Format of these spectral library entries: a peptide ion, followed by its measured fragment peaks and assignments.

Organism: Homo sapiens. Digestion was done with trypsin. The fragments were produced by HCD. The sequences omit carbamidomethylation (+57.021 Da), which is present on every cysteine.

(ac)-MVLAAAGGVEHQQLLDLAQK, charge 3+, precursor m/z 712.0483
130.065	7	?
130.086	14	y1-17
131.118	6	?
136.076	12	?
143.118	20	?
146.063	7	a1
147.113	28	y1
157.133	15	?
159.092	18	?
171.113	31	?
174.058	9	b1
175.119	15	?
181.097	11	?
181.134	39	?
185.128	12	?
199.108	11	?
200.103	8	AAG internal
201.123	10	?
209.129	12	?
217.097	12	?
229.118	7	?
239.114	7	?
240.135	11	?
242.150	18	?
245.132	100	a2
256.166	7	LAA internal
257.161	16	y2-18
258.145	27	y2-17
262.119	12	?
273.127	55	b2
275.171	12	y2
313.186	7	LAQ internal
346.209	17	y3
358.216	18	a3
377.145	9	?
386.211	13	b3
457.248	10	b4
459.292	10	y4
574.320	6	y5
597.335	18	y10^2
621.277	11	?
661.334	17	?
681.369	8	?
709.365	6	?
735.379	6	?
768.346	8	?
787.379	10	?
797.453	7	?
839.450	6	y16^2
865.399	84	?
870.458	6	?
885.464	6	?
953.502	9	?
981.574	6	?
1002.456	10	?
1052.569	7	?
1059.479	19	?
1078.626	55	?
1142.624	24	?
1172.563	6	?
1175.614	6	?
1259.593	9	?
1290.643	7	?
1403.728	8	?
Assignment confidence: 0.99

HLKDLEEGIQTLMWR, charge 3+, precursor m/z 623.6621
110.072	22	imm(H)
143.118	10	?
159.092	4	imm(W)
169.061	4	EG-18 internal
175.119	19	y1
178.134	4	?
187.072	4	EG internal
187.145	5	TL-28 internal
201.123	4	?
212.103	4	?
215.139	5	TL internal
223.155	16	a2
241.082	6	?
243.133	5	LE internal
251.150	32	b2
290.184	5	?
316.115	4	EEG internal
318.126	4	MW internal
344.171	12	y2-17
361.197	28	y2
361.235	2	b3-18
368.703	6	b6^2
399.707	7	?
402.734	2	?
408.714	23	y6-18^2
410.718	4	?
433.224	5	b7^2
452.729	7	b8-18^2
461.736	13	b8^2
467.260	10	?
475.212	6	y3-17
476.265	5	b4-18
492.239	41	y3
494.270	5	b4
495.277	9	?
495.771	9	?
504.279	22	?
518.277	6	b9^2
605.319	51	y4
607.356	7	b5
615.308	5	?
662.336	10	?
672.323	5	?
688.367	5	?
689.345	6	y5-17
706.370	100	y5
718.387	8	b6-18
736.398	10	b6
775.410	13	?
785.406	4	?
791.369	2	?
799.395	6	?
816.418	18	y6-18
817.406	27	y6-17
834.429	74	y6
865.441	6	b7
888.497	3	?
904.451	8	b8-18
922.461	16	b8
947.513	5	y7
1004.531	13	y8
1007.546	2	a9
1035.542	8	b9
1133.570	4	y9
Assignment confidence: 0.99